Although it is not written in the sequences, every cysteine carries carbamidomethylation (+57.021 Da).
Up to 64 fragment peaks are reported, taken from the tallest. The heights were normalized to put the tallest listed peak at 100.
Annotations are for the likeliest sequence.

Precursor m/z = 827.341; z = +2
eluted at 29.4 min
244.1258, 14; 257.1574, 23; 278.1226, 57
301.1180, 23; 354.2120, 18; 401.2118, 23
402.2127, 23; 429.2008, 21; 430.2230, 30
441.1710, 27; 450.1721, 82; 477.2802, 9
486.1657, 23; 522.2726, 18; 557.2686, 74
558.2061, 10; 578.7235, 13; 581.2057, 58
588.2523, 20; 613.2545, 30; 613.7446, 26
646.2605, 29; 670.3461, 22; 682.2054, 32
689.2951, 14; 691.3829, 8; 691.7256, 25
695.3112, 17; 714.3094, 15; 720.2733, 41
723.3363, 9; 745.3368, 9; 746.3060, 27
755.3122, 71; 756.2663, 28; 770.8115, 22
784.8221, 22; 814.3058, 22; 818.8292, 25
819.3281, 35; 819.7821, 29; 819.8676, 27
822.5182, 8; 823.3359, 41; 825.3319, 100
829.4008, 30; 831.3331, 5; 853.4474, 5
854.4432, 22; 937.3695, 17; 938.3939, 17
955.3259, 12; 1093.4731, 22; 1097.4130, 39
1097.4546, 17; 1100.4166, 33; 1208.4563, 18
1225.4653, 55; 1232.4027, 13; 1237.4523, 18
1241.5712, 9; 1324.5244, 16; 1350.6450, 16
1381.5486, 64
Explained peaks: 450.1721: y(3) +CDR, 581.2057: y(4) +M, 823.3359: y(6) +EL, 937.3695: y(7) +N, 1097.4130: y(8) +C, 1225.4653: y(9) +Q, 1324.5244: y(10) +V, 1381.5486: y(11) +G, 755.3122: y(12)^2 +Q, 429.2008: b(5), 557.2686: b(6) +Q, 831.3331: b(8) +CN, 1208.4563: y(9)-NH3, 746.3060: y(12)-H2O^2, 814.3058: b(8)-NH3, 401.2118: a(5), 818.8292: precursor-NH3^2, 819.3281: precursor-NH3^2 13C
Candidate: SGQGVQCNELMCDR [99%]
Modified residues: only the fixed ones
Formula: C62H104N22O25S3
Protein match: Adhesion G protein-coupled receptor E2 isoform X1 (LOC109062737, A0A9Q9W2P5)
Measured neutral mass: 1652.667 Da
Order not shown by the fragments: S1-G2, E9-L10, C12-R14

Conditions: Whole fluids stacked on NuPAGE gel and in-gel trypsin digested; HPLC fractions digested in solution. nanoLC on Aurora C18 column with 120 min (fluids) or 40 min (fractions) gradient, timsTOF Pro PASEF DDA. Protein cleavage by trypsin. Spectra were acquired on timsTOF Pro.